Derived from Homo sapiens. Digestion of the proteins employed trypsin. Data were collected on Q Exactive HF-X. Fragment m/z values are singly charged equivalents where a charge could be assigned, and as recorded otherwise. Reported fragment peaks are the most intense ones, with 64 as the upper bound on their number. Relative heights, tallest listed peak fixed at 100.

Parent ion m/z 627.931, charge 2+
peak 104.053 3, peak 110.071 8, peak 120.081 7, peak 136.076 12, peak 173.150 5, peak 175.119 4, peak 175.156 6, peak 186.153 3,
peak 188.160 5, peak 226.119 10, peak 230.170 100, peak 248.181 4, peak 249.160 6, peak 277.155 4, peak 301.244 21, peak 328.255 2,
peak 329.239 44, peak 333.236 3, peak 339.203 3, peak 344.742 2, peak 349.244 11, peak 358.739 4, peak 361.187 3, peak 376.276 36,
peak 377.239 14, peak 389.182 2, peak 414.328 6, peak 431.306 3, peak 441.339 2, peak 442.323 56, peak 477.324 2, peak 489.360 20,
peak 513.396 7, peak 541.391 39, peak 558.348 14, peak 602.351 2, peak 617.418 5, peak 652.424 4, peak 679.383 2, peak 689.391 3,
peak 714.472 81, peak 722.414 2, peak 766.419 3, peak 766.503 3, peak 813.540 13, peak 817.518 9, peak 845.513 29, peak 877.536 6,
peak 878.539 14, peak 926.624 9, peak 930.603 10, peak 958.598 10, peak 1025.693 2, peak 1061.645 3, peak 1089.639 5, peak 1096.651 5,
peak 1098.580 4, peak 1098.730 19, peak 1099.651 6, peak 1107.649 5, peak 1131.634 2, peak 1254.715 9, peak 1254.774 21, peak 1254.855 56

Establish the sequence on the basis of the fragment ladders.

Precursor m/z 627.931, charge 2+, neutral mass 1253.847 Da.

The y ions, taken from the C-terminus, build up from water plus a proton (19.018):
y1 376.276: +357.258 = K(+229.16)
y2 489.360: +113.084 = L/I
y3 617.418: +128.058 = Q
y4 714.472: +97.054 = P
y5 813.540: +99.068 = V
y6 926.624: +113.084 = L/I
Interval from the last y ion to the full peptide (MH+): 328.23 = V with the terminal +229.16

b ladder as read from the N-terminus, with a proton (1.007) as the base:
b1 329.239: +328.232 = V with the terminal +229.16
b2 442.323: +113.084 = L/I
b3 541.391: +99.068 = V
b5 766.503: +225.112 = a gap consistent with P + Q
Delta mass, final b ion to full peptide (MH+ minus water): 470.34 = a gap consistent with K(+229.16) + L/I

So the match is [TMT6plex]-VIVPQLK[TMT6plex], and its mass works out to 1253.848 Da. The steps do not tell L from I, so the letters chosen there are not shown by the ladders.

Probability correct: 98%
Peak labels: 376.276 -> y1 +K[TMT6plex] | 489.360 -> y2 +L | 617.418 -> y3 +Q | 714.472 -> y4 +P | 813.540 -> y5 +V | 926.624 -> y6 +I | 329.239 -> b1 +[TMT6plex]-V | 442.323 -> b2 +I | 541.391 -> b3 +V | 766.503 -> b5 +PQ | 301.244 -> a1 | 414.328 -> a2 | 513.396 -> a3 | 1254.855 -> prec | 226.119 -> internal PQ | 339.203 -> internal PQL | 230.170 -> intact tag